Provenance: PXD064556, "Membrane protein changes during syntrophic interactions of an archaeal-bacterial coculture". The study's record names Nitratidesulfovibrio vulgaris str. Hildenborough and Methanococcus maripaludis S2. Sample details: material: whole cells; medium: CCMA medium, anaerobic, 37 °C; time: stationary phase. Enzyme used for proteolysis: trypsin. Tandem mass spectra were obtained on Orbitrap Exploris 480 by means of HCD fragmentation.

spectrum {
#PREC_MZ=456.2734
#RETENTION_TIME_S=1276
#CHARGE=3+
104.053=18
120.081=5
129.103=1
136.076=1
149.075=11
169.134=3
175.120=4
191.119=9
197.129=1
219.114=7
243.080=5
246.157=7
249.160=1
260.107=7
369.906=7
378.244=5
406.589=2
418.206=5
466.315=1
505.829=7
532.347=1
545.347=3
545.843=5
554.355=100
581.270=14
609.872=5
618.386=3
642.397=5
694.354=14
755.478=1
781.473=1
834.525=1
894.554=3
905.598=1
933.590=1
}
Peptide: MQPVLRPIGTVR
Confidence: firm, 99%
Not ruled out: none
Theoretical neutral mass: 1365.7915 Da
Error: +5.0 ppm
Matched intensity: 67%
Cleavages seen: 6 of 11
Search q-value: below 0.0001
From protein: TsaA-like domain-containing protein (DVU_0158, Q72FQ5)
Location: 1-12
Protein's organism: Nitratidesulfovibrio vulgaris
Residues the ladder does not order: V4-R6, I8-V11
Fragment assignments: 175.120: y1, 545.347: y5, 642.397: y6, 505.829: y9^2, 554.355: y10^2, 369.906: y10^3, 618.386: y11^2, 260.107: b2, 781.473: y7-NH3, 894.554: y8-NH3, 545.843: y10-NH3^2, 609.872: y11-NH3^2, 243.080: b2-NH3, 169.134: PV-CO internal, 197.129: PV internal, 466.315: PVLR internal, 104.053: immonium M